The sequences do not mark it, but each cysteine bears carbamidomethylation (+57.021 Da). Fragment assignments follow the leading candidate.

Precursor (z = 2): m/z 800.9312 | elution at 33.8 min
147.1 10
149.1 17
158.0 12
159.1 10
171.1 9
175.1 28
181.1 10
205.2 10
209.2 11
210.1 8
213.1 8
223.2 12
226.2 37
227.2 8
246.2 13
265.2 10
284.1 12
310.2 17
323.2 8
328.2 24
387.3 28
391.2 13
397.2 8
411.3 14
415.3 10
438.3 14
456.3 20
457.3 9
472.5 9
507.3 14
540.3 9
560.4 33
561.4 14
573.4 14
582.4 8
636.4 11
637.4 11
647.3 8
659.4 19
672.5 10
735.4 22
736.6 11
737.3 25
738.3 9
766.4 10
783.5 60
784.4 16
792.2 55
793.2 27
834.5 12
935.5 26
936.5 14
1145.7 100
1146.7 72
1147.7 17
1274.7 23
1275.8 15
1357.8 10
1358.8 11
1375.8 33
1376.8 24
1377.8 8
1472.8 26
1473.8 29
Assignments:
175.1,y1
507.3,y5
636.4,y6
735.4,y7
834.5,y8
935.5,y9
1145.7,y11
573.4,y11++
1274.7,y12
1375.8,y13
1472.8,y14
226.2,b2
456.3,b4
1357.8,y13-H2O
1358.8,y13-NH3
209.2,b2-NH3
310.2,b3-NH3
438.3,b4-H2O
792.2,parent-H2O++
736.6,y7 isotope
936.5,y9 isotope
1146.7,y11 isotope
1275.8,y12 isotope
1376.8,y13 isotope
1473.8,y14 isotope
Call: KPTEPITVVETSSGR (prob. 0.99)
Elemental formula: C68H117N19O25
Calculated monoisotopic mass: 1599.8468 Da
Precursor mass error: +0.7 ppm
Share of listed intensity explained: 54%
Protein: Uncharacterized protein (Tb10.6k15.1450, Q38A76)
Organism: Trypanosoma brucei
Order not shown by the fragments: P5-I6, T11-G14

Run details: Source species: Trypanosoma brucei. The sample: strain: procyclic form 29-13; material: mitochondrial extract; extract: streptavidin pulldown of biotinylated proteins; genotype: RESC6-TurboID, RESC14 RNAi. Peptides were generated by digestion with trypsin. MS instrument: Orbitrap Fusion Lumos | fragmentation: HCD. Expect fragment mass errors of up to 0.5 m/z.